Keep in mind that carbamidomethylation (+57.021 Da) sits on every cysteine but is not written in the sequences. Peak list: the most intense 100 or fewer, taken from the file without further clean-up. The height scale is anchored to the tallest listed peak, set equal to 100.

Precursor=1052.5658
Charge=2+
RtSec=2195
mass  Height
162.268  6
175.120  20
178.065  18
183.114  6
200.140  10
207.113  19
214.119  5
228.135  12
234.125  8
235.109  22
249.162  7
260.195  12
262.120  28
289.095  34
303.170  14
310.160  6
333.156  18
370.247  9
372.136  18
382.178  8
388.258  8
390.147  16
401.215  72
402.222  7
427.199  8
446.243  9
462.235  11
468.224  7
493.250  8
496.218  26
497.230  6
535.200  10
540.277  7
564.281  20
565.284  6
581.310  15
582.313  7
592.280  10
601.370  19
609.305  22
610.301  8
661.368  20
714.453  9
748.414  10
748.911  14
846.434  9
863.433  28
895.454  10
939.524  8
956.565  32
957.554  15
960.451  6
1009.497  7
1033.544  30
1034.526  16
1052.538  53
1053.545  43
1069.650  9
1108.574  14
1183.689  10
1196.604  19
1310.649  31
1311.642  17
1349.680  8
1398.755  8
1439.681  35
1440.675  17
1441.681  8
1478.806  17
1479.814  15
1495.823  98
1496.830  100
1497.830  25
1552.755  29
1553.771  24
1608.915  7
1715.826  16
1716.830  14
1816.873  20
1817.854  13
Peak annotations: a2 (207.113) | b2 (235.109) | y2 (260.195) | internal AFN (333.156) | y3-H2O (370.247) | b3 (382.178) | y3 (388.258) | internal PTNN (427.199) | internal AFNL (446.243) | a4 (468.224) | b4 (496.218) | internal PTNNI (540.277) | a5 (581.310) | a5 13C (582.313) | b5-NH3 (592.280) | y5 (601.370) | b5 (609.305) | y6 (714.453) | y13++ (748.414) | y13++ 13C (748.911) | y8-NH3 (939.524) | y8 (956.565) | y9 (1069.650) | y10 (1183.689) | y12 (1398.755) | y13-NH3 (1478.806) | y13-NH3 13C (1479.814) | y13 (1495.823) | y13 13C (1496.830) | y13 13C2 (1497.830) | y14 (1608.915)
Candidate sequences:
1. YAFNLPTNNINQLNVQIK (confidence 99%)
Elemental formula: C95H150N26O28
Precursor mass error: +2.7 ppm
Intensity explained: 41%
Cleavages seen: 12 of 17
Neutral mass: 2103.117 Da
Order not shown by the fragments: Y1-A2, T7-N8, N11-Q12, N14-V15, I17-K18
Probable second peptide in the scan: CQTYLENYGISDFIPER/2 at m/z 1052.99, with y1 (175.120) | b2 (289.095) | b3 (390.147) | y3 (401.215) | y5 (661.368) | y7 (863.433) | y10 (1196.604) | y11 (1310.649) | y12 (1439.681) | y14 (1715.826) | y15 (1816.873)

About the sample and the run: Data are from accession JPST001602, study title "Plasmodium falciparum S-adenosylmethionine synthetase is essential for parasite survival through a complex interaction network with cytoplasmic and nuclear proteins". Experimental condition: organism: Plasmodium falciparum; strain: NF54; extract: streptavidin pull-down of biotinylated proteins; method: nanoLC-MS/MS Orbitrap Exploris 480 DDA positive mode. The digestion used trypsin. Method used for fragmentation: HCD.